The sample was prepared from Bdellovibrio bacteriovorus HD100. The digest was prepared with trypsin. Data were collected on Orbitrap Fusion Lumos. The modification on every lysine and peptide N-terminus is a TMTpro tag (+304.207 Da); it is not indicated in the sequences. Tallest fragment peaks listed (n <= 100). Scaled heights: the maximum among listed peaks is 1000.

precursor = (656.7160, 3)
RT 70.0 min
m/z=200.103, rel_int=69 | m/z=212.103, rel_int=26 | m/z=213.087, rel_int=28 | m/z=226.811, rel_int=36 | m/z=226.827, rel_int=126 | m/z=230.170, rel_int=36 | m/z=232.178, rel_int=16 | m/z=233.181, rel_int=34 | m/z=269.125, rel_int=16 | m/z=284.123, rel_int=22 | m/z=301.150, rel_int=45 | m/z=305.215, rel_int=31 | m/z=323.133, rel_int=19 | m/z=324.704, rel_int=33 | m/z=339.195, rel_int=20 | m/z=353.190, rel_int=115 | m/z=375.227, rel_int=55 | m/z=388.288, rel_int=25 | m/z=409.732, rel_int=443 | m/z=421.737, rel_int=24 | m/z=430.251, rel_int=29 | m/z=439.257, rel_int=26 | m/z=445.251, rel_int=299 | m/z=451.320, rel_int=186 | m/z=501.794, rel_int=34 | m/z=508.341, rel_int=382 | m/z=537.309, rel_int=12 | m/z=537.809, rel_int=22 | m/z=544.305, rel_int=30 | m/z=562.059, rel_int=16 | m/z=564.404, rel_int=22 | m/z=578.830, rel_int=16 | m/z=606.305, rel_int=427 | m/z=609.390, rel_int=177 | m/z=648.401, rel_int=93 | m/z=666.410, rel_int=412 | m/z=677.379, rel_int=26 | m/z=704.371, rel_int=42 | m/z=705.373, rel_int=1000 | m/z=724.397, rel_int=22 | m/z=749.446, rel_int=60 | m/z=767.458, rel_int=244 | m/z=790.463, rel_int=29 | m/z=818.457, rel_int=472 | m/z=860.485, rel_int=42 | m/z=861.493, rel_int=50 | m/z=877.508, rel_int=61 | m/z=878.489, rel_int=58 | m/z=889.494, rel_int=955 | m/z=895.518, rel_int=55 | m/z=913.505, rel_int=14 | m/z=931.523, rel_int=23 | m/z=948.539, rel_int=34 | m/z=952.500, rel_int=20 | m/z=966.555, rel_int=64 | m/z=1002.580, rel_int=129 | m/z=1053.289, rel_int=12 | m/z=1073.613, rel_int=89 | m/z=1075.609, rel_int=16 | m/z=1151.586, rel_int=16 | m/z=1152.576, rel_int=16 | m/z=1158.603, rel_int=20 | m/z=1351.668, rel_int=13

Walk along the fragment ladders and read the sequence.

The 3+ precursor ion, m/z 656.7160, has neutral mass 1967.126 Da.

Here is the y series, read from the C-terminus and starting from water plus a proton (19.018):
y1 451.320: +432.302 = K(+304.21)
y2 508.341: +57.021 = G
y3 609.390: +101.049 = T
y4 666.410: +57.020 = G
y5 767.458: +101.048 = T
y6 895.518: +128.060 = Q
y7 966.555: +71.037 = A
From: last y ion; to: whole peptide (MH+); difference: 1001.58 = a gap, not read here

b-ion ladder, read starting at the N-terminus, from a single proton (1.007):
b? 606.305: +605.298 = a gap that may be D + W, after taking off the terminal +304.21 (this step gives no order)
b? 705.373: +99.068 = V
b? 818.457: +113.084 = L/I
b? 889.494: +71.037 = A
b? 1002.580: +113.086 = L/I
b? 1073.613: +71.033 = A

From these steps alone: [605.298 Da]VLALAQTGTGK. I and L are not distinguished.

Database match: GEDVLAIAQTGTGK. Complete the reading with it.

- [TMTpro]-GED: calculated 605.298, observed 605.298
Whole peptide: calculated 1967.118 Da, measured 1967.126.

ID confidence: very high
Fragment ions:
b4 705.373
b6 889.494
b5 818.457
b3 606.305
y4 666.410
y2 508.341
y5 767.458
y1 451.320
y3 609.390
b7 1002.580
y4-H2O 648.401
b8 1073.613
int. AQ 200.103
y7 966.555
y6-H2O 877.508
y5-H2O 749.446
y6-NH3 878.489
y6 895.518
y5-H2O^2+ 375.227
int. AQT 301.150
y7-H2O 948.539
y4-H2O^2+ 324.704
cleaved tag 305.215
a5 790.463
y6-H2O^2+ 439.257
a4 677.379